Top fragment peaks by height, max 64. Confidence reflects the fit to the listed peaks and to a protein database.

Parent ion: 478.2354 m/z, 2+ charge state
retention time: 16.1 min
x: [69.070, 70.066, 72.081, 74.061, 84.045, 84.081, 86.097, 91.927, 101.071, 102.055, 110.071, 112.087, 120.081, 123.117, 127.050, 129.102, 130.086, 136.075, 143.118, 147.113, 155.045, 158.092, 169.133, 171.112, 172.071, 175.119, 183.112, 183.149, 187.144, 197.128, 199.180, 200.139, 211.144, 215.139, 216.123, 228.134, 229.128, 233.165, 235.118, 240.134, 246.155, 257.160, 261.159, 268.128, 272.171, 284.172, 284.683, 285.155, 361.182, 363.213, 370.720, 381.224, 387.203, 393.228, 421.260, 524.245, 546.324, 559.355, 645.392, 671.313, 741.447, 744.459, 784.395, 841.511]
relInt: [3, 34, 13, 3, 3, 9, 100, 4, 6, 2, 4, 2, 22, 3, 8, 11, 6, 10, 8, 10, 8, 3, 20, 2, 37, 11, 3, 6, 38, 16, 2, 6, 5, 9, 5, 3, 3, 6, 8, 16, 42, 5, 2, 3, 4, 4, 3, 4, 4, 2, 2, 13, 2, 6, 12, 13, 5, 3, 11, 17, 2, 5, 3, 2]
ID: GNIFYDAR (99%)
Mods: none; Molecular formula: C43H62N12O13; Monoisotopic mass: 954.4559 Da; Bond coverage: 6 of 7; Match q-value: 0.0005; Source protein: UDP-glucose 6-dehydrogenase (Cthe_1352, A3DF55); Species: Acetivibrio thermocellus; Residues whose order the peaks leave open: G1-N2
What each peak is: 86.097 imm L/I, 246.155 y2, 172.071 b2, 120.081 imm F, 671.313 y5, 524.245 y4, 175.119 y1, 136.075 imm Y, 155.045 b2-17, 233.165 internal IF-28, 200.139 internal NI-28, 257.160 a3, 361.182 y3, 285.155 b3, 229.128 y2-17, 268.128 b3-17, 158.092 y1-17, 228.134 internal NI, 784.395 y6, 261.159 internal IF, 112.087 imm R-17

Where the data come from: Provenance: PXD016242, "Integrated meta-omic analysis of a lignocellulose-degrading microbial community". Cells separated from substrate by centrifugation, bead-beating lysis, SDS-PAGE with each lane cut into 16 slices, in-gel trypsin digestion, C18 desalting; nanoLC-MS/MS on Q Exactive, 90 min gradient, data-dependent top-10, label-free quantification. Conditions of this sample: organism: SEM1b microbial consortium (Ruminiclostridium thermocellum, Coprothermobacter proteolyticus, Methanothermobacter thermautotrophicus and others); material: cells from culture; medium: spruce cellulose medium; time: 18 h. Proteins were subjected to digestion with trypsin. Setup: Q Exactive, HCD.